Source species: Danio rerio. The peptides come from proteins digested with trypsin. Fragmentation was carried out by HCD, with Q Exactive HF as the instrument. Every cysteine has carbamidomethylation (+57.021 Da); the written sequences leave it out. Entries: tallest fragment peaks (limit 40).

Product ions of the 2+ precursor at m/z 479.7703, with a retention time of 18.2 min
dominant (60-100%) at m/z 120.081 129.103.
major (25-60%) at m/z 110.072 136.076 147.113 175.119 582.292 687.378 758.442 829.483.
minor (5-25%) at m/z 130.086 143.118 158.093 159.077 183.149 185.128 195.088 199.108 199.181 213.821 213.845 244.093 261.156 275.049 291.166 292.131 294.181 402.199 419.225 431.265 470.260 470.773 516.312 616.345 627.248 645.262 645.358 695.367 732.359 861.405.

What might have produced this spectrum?
TGIANALGNK
Probability: 0.99
Alternative assignments: n/a

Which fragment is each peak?
129.103 is y1-H2O, 130.086 is y1-NH3, 147.113 is y1, 159.077 is b2, 261.156 is y2, 431.265 is y4, 470.773 is precursor-H2O++, 616.345 is y6, 687.378 is y7